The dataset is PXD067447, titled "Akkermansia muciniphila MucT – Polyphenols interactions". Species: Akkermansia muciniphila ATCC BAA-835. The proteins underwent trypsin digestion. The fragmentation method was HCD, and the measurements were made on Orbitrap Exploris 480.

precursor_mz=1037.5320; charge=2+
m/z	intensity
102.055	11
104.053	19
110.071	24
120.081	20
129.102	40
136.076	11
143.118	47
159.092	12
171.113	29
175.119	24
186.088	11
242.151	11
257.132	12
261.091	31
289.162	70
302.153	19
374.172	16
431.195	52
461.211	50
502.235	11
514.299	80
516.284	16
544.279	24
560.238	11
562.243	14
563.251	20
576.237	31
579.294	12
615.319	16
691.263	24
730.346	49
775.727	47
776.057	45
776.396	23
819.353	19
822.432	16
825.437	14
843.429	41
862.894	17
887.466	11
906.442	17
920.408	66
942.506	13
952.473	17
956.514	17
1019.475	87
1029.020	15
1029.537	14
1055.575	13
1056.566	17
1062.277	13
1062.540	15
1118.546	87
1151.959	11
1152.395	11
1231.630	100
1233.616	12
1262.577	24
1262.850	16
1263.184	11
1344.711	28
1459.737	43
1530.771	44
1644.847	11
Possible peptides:
1. GIMELADILVVTKDDGDNR, probability 99%
Matched intensity: 64% | Bonds covered: 16 of 18 | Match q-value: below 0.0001 | From protein: LAO/AO transport system ATPase (Amuc_2020, B2UP59) | Protein's organism: Akkermansia muciniphila | Order not shown by the fragments: G1-I2, G16-D17
Labelled peaks:
102.055	11	E immonium
104.053	19	M immonium
110.071	24	?
120.081	20	?
129.102	40	?
136.076	11	?
143.118	47	a(2)
159.092	12	?
171.113	29	b(2)
175.119	24	y(1)
186.088	11	?
242.151	11	?
257.132	12	?
261.091	31	int. ME
289.162	70	y(2)
302.153	19	b(3)
374.172	16	int. IME
431.195	52	b(4)
461.211	50	y(4)
502.235	11	?
514.299	80	?
516.284	16	a(5)
544.279	24	b(5)
560.238	11	?
562.243	14	?
563.251	20	?
576.237	31	y(5)
579.294	12	?
615.319	16	b(6)
691.263	24	y(6)
730.346	49	b(7)
775.727	47	?
776.057	45	?
776.396	23	?
819.353	19	y(7)
822.432	16	y(15)²⁺
825.437	14	?
843.429	41	b(8)
862.894	17	?
887.466	11	?
906.442	17	?
920.408	66	y(8)
942.506	13	?
952.473	17	y(17)²⁺
956.514	17	b(9)
1019.475	87	y(9)
1029.020	15	p-NH3²⁺
1029.537	14	?
1055.575	13	b(10)
1056.566	17	?
1062.277	13	?
1062.540	15	?
1118.546	87	y(10)
1151.959	11	?
1152.395	11	?
1231.630	100	y(11)
1233.616	12	?
1262.577	24	?
1262.850	16	?
1263.184	11	?
1344.711	28	y(12)
1459.737	43	y(13)
1530.771	44	y(14)
1644.847	11	?